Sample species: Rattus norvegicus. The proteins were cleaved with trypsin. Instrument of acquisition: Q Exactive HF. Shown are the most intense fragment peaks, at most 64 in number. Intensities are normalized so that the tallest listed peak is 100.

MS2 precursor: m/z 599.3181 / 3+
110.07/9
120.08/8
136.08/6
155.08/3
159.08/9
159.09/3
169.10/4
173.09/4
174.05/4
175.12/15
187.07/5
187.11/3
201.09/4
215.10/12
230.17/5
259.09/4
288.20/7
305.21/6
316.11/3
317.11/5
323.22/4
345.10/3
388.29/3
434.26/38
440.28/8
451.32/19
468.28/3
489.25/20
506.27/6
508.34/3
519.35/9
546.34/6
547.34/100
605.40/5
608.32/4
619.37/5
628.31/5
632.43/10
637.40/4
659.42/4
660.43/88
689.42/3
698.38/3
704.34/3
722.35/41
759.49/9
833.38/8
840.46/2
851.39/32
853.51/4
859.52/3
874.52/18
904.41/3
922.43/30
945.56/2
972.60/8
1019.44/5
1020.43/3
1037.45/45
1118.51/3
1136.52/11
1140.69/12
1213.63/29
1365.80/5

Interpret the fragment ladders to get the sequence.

Precursor: m/z 599.3181; charge: 3+; neutral mass: 1794.932 Da.

y series, C-terminal end first, starting from the mass of water plus a proton (19.018):
y1 175.12: +156.10 = R
y2 288.20: +113.08 = L/I
y? 506.27: +218.07 = a gap, perhaps A + M(+15.99), or M + S
y? 722.35: +216.08 = a gap, perhaps D + T, or E + S
y? 851.39: +129.04 = E
y? 922.43: +71.04 = A
y? 1037.45: +115.02 = D
y? 1136.52: +99.07 = V
Difference between MH+ and the last y ion: 659.42 = a stretch of undetermined residues

b ions: N-terminus first, starting mass one proton (1.007):
b1 434.26: +433.25 = E with the terminal +304.21
b2 547.34: +113.08 = L/I
b3 660.43: +113.09 = L/I
b4 759.49: +99.06 = V
b5 874.52: +115.03 = D
b6 945.56: +71.04 = A

From these steps alone: (tmtpro)-ELLVDAE[gap 216.08][gap 218.07]LR. Each L may be isoleucine.

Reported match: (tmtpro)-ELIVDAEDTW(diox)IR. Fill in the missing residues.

216.08 Da is DT, whose residues add up to 216.075.
218.07 Da is W(diox), whose residues add up to 218.069.
Peptide mass: 1794.932 Da (calculated).

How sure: highly likely, 90%
Explained peaks: 159.08 is int. DA-CO | 159.09 is W immonium | 173.09 is int. AE-CO | 175.12 is y1 | 187.07 is int. DA | 187.11 is int. VD-CO | 201.09 is int. AE | 215.10 is int. VD | 288.20 is y2 | 305.21 is intact tag | 316.11 is int. DAE | 434.26 is b1 | 489.25 is y3-NH3 | 506.27 is y3 | 519.35 is a2 | 547.34 is b2 | 632.43 is a3 | 660.43 is b3 | 704.34 is y5-H2O | 722.35 is y5 | 759.49 is b4 | 833.38 is y6-H2O | 851.39 is y6 | 874.52 is b5 | 904.41 is y7-H2O | 922.43 is y7 | 945.56 is b6 | 1019.44 is y8-H2O | 1020.43 is y8-NH3 | 1037.45 is y8 | 1118.51 is y9-H2O | 1136.52 is y9